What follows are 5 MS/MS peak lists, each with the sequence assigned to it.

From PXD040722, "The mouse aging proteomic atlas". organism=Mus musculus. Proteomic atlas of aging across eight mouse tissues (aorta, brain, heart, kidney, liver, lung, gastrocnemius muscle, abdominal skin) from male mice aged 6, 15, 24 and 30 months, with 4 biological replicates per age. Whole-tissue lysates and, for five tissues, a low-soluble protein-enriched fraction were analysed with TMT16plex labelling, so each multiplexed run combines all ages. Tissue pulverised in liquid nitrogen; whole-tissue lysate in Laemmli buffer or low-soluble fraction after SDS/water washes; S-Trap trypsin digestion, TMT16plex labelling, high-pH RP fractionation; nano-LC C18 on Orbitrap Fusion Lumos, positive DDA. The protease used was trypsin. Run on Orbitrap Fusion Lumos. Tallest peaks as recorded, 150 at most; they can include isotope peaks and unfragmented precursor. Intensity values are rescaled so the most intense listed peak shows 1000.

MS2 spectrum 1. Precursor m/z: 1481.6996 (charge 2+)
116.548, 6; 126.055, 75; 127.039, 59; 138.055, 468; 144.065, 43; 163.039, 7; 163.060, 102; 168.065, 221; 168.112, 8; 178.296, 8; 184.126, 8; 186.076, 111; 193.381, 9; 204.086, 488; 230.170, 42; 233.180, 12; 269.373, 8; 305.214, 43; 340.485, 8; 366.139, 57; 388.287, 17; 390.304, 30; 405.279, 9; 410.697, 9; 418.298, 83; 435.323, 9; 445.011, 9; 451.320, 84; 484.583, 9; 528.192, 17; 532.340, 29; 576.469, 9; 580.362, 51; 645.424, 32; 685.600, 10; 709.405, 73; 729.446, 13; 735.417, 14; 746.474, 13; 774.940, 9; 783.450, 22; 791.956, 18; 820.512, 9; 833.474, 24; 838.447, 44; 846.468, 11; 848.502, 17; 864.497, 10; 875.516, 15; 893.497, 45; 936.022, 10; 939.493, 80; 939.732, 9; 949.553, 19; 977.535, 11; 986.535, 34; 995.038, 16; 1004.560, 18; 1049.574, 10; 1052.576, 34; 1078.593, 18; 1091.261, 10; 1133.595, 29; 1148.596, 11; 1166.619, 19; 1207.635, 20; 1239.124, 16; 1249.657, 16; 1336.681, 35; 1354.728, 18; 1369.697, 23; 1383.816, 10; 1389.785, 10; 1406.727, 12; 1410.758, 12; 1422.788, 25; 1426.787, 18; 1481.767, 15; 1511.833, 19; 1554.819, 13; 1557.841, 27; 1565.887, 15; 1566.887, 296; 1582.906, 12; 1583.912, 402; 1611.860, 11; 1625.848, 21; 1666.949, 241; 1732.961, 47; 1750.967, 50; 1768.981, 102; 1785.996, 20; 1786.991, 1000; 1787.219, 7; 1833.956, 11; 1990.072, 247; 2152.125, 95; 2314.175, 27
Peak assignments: 138.06 = ox HexNAc fragment | 144.07 = ox HexNAc fragment | 168.07 = ox HexNAc-2H2O | 186.08 = ox HexNAc-H2O | 204.09 = ox HexNAc | 305.21 = intact tag | 366.14 = ox HexHexNAc | 390.30 = a1 | 418.30 = b1 | 451.32 = y1 | 528.19 = ox Hex2HexNAc | 532.34 = b2 | 580.36 = y2 | 645.42 = b3 | 709.41 = y3 | 729.45 = b4-NH3 | 746.47 = b4 | 838.45 = y4 | 875.52 = b5 | 939.49 = y5 | 1004.56 = b6 | 1052.58 = y6 | 1133.60 = b7 | 1166.62 = y7 | 1583.91 = Y0 | 1786.99 = Y1 | 1990.07 = Y2 | 2152.13 = Y3 | 2314.18 = Y4
Proposed peptide: [TMTpro]-LN[Glycan:HexNAc2Hex6]LTEEEK[TMTpro]
Conf.: strong

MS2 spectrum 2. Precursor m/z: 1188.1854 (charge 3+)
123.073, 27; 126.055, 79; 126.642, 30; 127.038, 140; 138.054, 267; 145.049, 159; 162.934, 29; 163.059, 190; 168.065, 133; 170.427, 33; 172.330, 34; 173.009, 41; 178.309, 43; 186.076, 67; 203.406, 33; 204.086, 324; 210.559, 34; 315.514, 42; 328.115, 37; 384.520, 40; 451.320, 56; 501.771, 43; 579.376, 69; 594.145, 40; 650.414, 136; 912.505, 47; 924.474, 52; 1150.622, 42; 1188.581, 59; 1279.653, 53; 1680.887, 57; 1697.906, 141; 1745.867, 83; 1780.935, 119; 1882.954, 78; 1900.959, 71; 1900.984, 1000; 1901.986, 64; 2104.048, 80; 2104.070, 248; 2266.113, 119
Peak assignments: 138.05 = ox HexNAc fragment | 168.07 = ox HexNAc-2H2O | 186.08 = ox HexNAc-H2O | 204.09 = ox HexNAc | 451.32 = y1 | 579.38 = y3 | 650.41 = y4 | 912.51 = y6 | 1150.62 = y8 | 1279.65 = y9 | 1697.91 = Y0 | 1900.98 = Y1 | 1901.99 = Y1 M+1 | 2104.07 = Y2 | 2266.11 = Y3
Proposed peptide: [TMTpro]-N[Glycan:HexNAc2Hex9]ETHFDAGAK[TMTpro]
Conf.: strong

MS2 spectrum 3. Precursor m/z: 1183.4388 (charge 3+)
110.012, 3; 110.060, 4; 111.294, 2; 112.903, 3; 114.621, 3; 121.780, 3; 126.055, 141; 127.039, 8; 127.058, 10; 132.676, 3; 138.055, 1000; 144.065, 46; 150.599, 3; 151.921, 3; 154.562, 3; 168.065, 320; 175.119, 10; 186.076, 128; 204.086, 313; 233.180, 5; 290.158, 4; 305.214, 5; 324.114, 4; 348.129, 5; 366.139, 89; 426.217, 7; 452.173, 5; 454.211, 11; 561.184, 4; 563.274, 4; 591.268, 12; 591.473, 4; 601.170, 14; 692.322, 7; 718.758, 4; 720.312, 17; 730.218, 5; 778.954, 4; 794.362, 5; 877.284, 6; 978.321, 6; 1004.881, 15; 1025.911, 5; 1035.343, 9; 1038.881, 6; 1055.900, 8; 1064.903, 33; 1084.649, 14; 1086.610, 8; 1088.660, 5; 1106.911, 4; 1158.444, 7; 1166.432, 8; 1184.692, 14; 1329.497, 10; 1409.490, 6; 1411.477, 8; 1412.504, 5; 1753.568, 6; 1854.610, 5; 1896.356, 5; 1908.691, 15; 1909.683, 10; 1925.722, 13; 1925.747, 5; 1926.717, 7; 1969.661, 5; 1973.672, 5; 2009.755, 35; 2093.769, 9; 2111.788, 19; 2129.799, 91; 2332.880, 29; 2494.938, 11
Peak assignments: 138.06 = ox HexNAc fragment | 144.07 = ox HexNAc fragment | 168.07 = ox HexNAc-2H2O | 175.12 = y1 | 186.08 = ox HexNAc-H2O | 204.09 = ox HexNAc | 305.21 = intact tag | 366.14 = ox HexHexNAc | 454.21 = b1 | 591.27 = b2 | 601.17 = y5 | 720.31 = b3 | 1064.90 = Y1++ | 1925.72 = Y0 | 1926.72 = Y0 M+1
Proposed peptide: [+304.2071]-C[+45.9877]HEGN[+1622.5816]GTFEC[+45.9877]GAC[+45.9877]R
Conf.: strong

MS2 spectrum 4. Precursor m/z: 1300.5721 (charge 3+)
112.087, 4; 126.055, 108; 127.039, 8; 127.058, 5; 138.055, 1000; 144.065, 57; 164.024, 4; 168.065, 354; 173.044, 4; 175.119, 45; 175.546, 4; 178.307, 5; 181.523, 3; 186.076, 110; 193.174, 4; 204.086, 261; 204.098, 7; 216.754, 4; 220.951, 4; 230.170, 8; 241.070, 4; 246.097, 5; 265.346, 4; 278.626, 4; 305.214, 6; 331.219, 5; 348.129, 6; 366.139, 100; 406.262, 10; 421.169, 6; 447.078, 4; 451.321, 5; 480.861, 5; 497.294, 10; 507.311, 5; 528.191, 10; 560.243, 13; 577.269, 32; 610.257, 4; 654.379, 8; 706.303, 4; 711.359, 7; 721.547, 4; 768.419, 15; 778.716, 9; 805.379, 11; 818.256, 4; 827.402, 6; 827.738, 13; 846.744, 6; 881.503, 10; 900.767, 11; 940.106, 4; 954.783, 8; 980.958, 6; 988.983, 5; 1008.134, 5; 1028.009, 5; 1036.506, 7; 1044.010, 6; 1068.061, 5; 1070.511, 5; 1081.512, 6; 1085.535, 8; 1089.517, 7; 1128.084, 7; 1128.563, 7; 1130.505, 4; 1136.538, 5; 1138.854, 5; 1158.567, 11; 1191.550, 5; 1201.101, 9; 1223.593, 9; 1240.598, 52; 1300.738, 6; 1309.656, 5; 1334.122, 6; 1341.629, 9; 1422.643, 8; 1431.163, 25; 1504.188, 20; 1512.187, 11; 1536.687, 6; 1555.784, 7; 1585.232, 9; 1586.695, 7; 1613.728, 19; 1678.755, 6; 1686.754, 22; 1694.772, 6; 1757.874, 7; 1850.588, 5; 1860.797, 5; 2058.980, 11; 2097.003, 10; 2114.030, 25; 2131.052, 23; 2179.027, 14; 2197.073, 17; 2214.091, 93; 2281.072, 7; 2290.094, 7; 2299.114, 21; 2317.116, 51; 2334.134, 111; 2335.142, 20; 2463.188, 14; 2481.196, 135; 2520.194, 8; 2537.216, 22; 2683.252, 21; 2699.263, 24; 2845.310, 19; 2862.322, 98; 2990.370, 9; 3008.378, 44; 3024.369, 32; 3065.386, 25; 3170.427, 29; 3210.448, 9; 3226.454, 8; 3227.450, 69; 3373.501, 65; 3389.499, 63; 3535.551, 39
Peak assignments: 112.09 = imm(R-NH3) | 138.06 = ox HexNAc fragment | 144.07 = ox HexNAc fragment | 168.07 = ox HexNAc-2H2O | 175.12 = y1 | 186.08 = ox HexNAc-H2O | 204.09 = ox HexNAc | 305.21 = intact tag | 366.14 = ox HexHexNAc | 528.19 = ox Hex2HexNAc | 560.24 = y4-NH3 | 577.27 = y4 | 768.42 = b4 | 805.38 = y6 | 1240.60 = Y1+Fuc++ | 1431.16 = Y4++ | 1512.19 = Y5++ | 2131.05 = Y0 | 2334.13 = Y1 | 2335.14 = Y1 M+1 | 2537.22 = Y2 | 2683.25 = Y2+Fuc | 2699.26 = Y3
Proposed peptide: [+304.2071]-TTFNLN[+1768.6395]TTEVEPC[+45.9877]RR
Conf.: strong

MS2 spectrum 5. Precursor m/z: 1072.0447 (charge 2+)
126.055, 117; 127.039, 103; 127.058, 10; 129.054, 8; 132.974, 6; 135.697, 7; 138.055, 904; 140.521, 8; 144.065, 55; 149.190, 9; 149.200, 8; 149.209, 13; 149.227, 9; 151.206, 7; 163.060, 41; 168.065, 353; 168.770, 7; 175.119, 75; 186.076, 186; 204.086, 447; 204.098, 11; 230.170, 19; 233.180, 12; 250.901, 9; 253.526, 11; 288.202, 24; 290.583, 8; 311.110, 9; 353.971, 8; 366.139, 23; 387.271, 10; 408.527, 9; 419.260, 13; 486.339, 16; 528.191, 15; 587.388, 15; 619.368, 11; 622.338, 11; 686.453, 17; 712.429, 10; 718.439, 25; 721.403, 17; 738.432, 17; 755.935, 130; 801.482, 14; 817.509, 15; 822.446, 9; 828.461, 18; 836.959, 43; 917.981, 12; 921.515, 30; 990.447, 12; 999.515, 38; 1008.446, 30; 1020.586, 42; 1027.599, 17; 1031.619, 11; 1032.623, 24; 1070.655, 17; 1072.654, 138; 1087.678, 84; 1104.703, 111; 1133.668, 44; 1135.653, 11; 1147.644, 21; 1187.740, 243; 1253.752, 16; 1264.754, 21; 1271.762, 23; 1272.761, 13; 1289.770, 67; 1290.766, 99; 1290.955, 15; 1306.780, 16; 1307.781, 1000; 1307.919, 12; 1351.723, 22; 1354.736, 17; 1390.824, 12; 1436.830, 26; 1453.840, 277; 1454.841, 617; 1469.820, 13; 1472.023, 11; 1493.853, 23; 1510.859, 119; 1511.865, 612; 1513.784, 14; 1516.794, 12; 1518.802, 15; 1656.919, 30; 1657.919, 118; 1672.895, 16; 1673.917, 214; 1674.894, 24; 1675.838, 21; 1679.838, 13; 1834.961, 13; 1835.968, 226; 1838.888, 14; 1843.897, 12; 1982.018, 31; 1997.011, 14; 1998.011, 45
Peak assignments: 138.06 = ox HexNAc fragment | 144.07 = ox HexNAc fragment | 168.07 = ox HexNAc-2H2O | 175.12 = y1 | 186.08 = ox HexNAc-H2O | 204.09 = ox HexNAc | 288.20 = y2 | 366.14 = ox HexHexNAc | 419.26 = b1 | 486.34 = y4 | 528.19 = ox Hex2HexNAc | 587.39 = y5 | 619.37 = b3 | 686.45 = y6 | 718.44 = b4 | 755.94 = Y2++ | 817.51 = b5 | 836.96 = Y3++ | 917.98 = Y4++ | 1104.70 = Y0 | 1307.78 = Y1 | 1453.84 = Y1+Fuc | 1510.86 = Y2 | 1656.92 = Y2+Fuc | 1672.90 = Y3 | 1834.96 = Y4 | 1997.01 = Y5
Proposed peptide: [TMTpro]-N[Glycan:HexNAc2Hex3Fuc1]VTVVLR
Conf.: strong